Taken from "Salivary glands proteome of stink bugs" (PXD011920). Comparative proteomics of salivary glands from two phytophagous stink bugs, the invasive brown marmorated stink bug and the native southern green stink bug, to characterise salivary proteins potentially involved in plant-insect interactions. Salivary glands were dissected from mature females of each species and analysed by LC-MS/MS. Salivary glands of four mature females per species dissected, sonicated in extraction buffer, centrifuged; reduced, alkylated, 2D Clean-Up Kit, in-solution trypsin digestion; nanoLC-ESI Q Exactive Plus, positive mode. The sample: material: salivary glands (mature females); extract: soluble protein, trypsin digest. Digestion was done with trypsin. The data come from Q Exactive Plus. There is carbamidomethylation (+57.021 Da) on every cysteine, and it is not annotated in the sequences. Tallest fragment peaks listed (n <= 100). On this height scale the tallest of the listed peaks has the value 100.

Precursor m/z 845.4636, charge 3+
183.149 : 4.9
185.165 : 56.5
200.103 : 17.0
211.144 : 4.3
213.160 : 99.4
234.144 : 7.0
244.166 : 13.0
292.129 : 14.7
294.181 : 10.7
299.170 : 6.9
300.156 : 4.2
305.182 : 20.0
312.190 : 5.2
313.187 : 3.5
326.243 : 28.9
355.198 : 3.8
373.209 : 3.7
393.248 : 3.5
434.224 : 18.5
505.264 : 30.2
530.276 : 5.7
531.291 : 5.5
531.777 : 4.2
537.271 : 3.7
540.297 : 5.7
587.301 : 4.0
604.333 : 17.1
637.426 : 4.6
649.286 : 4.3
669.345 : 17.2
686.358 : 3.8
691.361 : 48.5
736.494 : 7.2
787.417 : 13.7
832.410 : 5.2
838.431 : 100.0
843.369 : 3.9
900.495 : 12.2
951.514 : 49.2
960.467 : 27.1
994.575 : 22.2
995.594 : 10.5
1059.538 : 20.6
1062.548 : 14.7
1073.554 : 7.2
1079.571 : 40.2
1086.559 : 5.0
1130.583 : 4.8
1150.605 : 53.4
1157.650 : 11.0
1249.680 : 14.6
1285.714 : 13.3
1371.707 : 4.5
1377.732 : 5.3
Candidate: VILPLTVEEYQVAQLFSVAEASK
Confidence: 0.99
Mods: none; Elemental formula: C117H188N26O36; Mass error: +0.4 ppm; Matched intensity: 83%; Cleavages seen: 17 of 22; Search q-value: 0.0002; Order taken from the database: V1-I2, P4-T6, S22-K23
Identified fragments: {"y2 +SK": 234.144, "y3 +A": 305.182, "y4 +E": 434.224, "y5 +A": 505.264, "y6 +V": 604.333, "y7 +S": 691.361, "y8 +F": 838.431, "y9 +L": 951.514, "y10 +Q": 1079.571, "y10++": 540.297, "y11 +A": 1150.605, "y12 +V": 1249.680, "y13 +Q": 1377.732, "b2 +VI": 213.160, "b3 +L": 326.243, "b6 +PLT": 637.426, "b7 +V": 736.494, "b9 +EE": 994.575, "b10 +Y": 1157.650, "b11 +Q": 1285.714, "y6-NH3": 587.301, "y10-NH3": 1062.548, "y10-H2O++": 531.291, "y10-NH3++": 531.777, "a2": 185.165, "int. LP-CO": 183.149, "int. AQ": 200.103, "int. LP": 211.144, "int. YQ": 292.129, "int. PLT-H2O": 294.181, "int. QVA": 299.170, "int. VAE": 300.156, "int. PLT": 312.190, "int. AQL": 313.187, "int. PLTVEE": 669.345}